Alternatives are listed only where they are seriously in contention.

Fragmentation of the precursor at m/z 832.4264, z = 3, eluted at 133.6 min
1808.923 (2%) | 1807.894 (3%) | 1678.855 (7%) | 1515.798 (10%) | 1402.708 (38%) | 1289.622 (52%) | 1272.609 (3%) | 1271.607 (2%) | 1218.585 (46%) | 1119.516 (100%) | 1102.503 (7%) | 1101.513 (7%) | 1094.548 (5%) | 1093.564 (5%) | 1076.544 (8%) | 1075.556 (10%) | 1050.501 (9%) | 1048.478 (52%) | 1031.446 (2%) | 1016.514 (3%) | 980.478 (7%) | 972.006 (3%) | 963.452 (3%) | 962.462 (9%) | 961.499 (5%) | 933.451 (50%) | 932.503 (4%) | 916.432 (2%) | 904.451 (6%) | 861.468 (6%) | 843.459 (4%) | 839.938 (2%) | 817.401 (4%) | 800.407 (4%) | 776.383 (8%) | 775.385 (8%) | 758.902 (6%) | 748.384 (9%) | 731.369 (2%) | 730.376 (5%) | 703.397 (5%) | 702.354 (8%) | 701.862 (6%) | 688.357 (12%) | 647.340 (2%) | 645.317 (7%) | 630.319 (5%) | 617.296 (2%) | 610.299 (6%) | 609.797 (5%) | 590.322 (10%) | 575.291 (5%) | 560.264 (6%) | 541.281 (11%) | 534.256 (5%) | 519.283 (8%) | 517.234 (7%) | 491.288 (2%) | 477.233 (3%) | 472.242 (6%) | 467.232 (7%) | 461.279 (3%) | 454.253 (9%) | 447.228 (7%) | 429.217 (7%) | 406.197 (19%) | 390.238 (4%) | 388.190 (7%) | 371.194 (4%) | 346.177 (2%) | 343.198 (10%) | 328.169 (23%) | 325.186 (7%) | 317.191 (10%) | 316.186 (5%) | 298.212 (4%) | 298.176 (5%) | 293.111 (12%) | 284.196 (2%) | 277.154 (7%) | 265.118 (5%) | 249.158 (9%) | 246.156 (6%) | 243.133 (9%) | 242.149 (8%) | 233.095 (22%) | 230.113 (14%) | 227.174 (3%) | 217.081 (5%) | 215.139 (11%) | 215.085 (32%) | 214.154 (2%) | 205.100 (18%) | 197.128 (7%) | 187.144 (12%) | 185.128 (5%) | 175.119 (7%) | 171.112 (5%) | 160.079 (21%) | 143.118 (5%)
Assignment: MTLTQLEYILAVADTGSFSHAAR - 0.99
Elemental formula: C110H175N29O35S; Error: +1.9 ppm; Bond coverage: 20 of 22; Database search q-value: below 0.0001; Precursor neutral mass: 2494.257 Da; Order not shown by the fragments: M1-T2, T15-G16
Identified fragments:
  175.119 y1
  246.156 y2
  317.191 y3
  454.253 y4
  541.281 y5
  775.385 y7
  388.190 y7++
  933.451 y9
  467.232 y9++
  1048.478 y10
  1119.516 y11
  560.264 y11++
  1218.585 y12
  609.797 y12++
  1289.622 y13
  645.317 y13++
  1402.708 y14
  701.862 y14++
  1515.798 y15
  1678.855 y16
  839.938 y16++
  904.451 y17++
  1075.556 y20++
  233.095 b2
  346.177 b3
  447.228 b4
  575.291 b5
  817.401 b7
  980.478 b8
  1093.564 b9
  1807.894 b17
  916.432 y9-NH3
  1031.446 y10-NH3
  1101.513 y11-H2O
  1102.503 y11-NH3
  1271.607 y13-H2O
  1272.609 y13-NH3
  1016.514 y19-NH3++
  215.085 b2-H2O
  328.169 b3-H2O
  429.217 b4-H2O
  962.462 b8-H2O
  963.452 b8-NH3
  1076.544 b9-NH3
  205.100 a2
  143.118 internal AV-CO
  171.112 internal AV
  185.128 internal LA
  187.144 internal TL-CO
  197.128 internal TL-H2O
  214.154 internal QL-CO
  215.139 internal TL
  217.081 internal DT
  227.174 internal IL
  230.113 internal TQ
  242.149 internal QL
  243.133 internal LE
  249.158 internal YI-CO
  265.118 internal EY-CO
  277.154 internal YI
  284.196 internal LAV
  293.111 internal EY
  298.176 internal TLT-H2O
  298.212 internal ILA
  316.186 internal TLT
  325.186 internal LTQ-H2O
  343.198 internal LTQ
  371.194 internal QLE
  390.238 internal YIL
  406.197 internal LEY
  461.279 internal YILA
  472.242 internal TQLE
  519.283 internal LEYI
  534.256 internal QLEY
  610.299 y12++ 13C
  776.383 y7 13C

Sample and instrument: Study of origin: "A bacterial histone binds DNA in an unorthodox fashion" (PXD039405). Experimental condition: organism: Bdellovibrio bacteriovorus; material: cells; extract: whole cell extract; method: Q Exactive, HCD, 120 min gradient. Protease for the digest: trypsin. Precursors were fragmented using HCD.